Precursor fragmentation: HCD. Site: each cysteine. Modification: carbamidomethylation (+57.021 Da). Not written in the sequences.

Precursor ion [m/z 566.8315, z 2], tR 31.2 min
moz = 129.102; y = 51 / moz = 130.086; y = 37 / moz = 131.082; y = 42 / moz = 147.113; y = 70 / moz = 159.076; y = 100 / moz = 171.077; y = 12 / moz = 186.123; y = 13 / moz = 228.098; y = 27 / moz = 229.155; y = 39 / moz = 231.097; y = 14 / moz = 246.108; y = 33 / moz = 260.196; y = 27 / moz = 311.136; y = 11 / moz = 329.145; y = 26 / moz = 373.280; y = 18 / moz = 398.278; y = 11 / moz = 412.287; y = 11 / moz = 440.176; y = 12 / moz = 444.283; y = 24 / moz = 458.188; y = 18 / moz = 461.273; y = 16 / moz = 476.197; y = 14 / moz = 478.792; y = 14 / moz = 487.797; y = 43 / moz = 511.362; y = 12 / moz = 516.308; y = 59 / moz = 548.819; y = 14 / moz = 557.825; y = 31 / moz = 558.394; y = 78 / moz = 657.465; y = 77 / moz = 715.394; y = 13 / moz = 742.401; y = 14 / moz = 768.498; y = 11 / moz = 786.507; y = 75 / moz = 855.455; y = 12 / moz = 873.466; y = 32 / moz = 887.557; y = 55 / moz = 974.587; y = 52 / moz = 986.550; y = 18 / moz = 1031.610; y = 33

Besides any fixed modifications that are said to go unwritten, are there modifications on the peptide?
No, none.

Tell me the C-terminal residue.
Lysine, i.e. K.

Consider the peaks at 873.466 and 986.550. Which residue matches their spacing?
With a residue mass of 113.084, leucine or isoleucine (L/I) matches the gap of 113.084.

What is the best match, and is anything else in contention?
TGSTEVGKLIK, 0.99

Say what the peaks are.
y1-H2O (129.102); y1-NH3 (130.086); a2 (131.082); y1 (147.113); b2 (159.076); internal-GK (186.123); b3-H2O (228.098); internal-TE (231.097); b3 (246.108); y2 (260.196); b4-H2O (329.145); y3 (373.280); internal-VGKL (398.278); y8++ (444.283); b5-H2O (458.188); b5 (476.197); y9-H2O++ (478.792); y9++ (487.797); y10++ (516.308); prec-H2O++ (557.825); y5 (558.394); y6 (657.465); y7-H2O (768.498); y7 (786.507); b9-H2O (855.455); b9 (873.466); y8 (887.557); y9 (974.587); b10 (986.550); y10 (1031.610)

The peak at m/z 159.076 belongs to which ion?
The ion b2 accounts for m/z 159.076: the first 2 residues (TG), charge 1+.